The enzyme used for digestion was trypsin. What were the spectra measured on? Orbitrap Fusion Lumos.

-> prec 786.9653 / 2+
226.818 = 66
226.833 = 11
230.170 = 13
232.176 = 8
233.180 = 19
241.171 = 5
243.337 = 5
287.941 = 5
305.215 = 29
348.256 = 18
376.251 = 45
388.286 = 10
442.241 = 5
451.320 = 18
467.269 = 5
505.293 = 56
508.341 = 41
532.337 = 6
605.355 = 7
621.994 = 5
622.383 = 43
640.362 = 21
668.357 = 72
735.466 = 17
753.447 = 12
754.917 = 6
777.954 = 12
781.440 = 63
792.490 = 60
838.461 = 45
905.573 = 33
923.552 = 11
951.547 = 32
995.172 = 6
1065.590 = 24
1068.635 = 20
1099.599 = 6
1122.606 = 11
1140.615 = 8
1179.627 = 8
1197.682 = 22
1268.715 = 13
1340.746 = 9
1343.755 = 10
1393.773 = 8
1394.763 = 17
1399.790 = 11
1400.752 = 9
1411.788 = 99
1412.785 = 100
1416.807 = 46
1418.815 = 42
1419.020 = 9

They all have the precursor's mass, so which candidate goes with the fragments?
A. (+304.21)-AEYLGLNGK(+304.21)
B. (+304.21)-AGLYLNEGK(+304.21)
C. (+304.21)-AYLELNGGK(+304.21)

The peptide is (+304.21)-AEYLGLNGK(+304.21) (A). Matched b and y fragment ions: 16 for A, 6 for B and 8 for C.

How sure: 0.99
Explained peaks: {"y(1)": 451.320, "y(2)": 508.341, "y(3)": 622.383, "y(4)": 735.466, "y(5)": 792.490, "y(6)": 905.573, "y(7)": 1068.635, "y(8)": 1197.682, "b(1)": 376.251, "b(2)": 505.293, "b(3)": 668.357, "b(4)": 781.440, "b(5)": 838.461, "b(6)": 951.547, "b(7)": 1065.590, "b(8)": 1122.606, "y(3)-NH3": 605.355, "a(1)": 348.256, "a(3)": 640.362, "a(4)": 753.447, "a(6)": 923.552, "precursor-H2O^2": 777.954, "whole tag": 305.215}